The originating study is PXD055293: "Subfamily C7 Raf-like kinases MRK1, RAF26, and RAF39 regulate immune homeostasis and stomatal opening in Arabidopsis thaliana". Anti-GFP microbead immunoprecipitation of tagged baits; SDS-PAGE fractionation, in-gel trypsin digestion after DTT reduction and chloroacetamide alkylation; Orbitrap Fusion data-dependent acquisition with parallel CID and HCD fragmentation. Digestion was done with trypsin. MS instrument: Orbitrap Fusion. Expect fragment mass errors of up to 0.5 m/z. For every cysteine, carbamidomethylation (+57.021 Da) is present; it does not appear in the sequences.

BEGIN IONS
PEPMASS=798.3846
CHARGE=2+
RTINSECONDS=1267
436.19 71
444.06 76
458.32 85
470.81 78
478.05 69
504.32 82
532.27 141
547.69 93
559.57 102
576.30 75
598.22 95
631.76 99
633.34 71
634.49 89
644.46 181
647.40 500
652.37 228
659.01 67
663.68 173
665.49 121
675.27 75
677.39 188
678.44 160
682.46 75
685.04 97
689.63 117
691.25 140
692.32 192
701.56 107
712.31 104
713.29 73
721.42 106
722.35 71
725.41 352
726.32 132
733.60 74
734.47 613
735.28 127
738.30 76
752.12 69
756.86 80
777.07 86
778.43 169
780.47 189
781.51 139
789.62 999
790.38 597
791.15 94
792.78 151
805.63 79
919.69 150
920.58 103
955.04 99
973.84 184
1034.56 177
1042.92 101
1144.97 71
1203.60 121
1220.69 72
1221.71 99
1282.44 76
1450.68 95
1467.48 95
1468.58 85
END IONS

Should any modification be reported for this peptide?
No, nothing to report.

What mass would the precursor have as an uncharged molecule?
Taking the proton mass 1.00728 off the m/z and then multiplying by 2 gives 1594.755 Da.

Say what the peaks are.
{"504.32": "y4", "692.32": "y6", "805.63": "y7", "919.69": "y8", "1034.56": "y9", "1220.69": "y10", "1467.48": "y12", "734.47": "y12 2+", "677.39": "b5", "647.40": "b11 2+", "675.27": "y6-NH3", "1203.60": "y10-NH3", "1450.68": "y12-NH3", "725.41": "b12 2+ or y12-H2O 2+", "789.62": "precursor-H2O 2+", "920.58": "y8 isotope", "1468.58": "y12 isotope"}

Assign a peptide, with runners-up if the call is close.
KSCWDNLSTNSRK
Conf.: secure, 99%
Other contenders: nothing close

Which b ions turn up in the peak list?
b5 and b11.

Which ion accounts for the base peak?
The identity of the m/z 789.62 peak is precursor-H2O 2+: the whole peptide after loss of water.

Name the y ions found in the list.
y4, y6, y7, y8, y9, y10 and y12.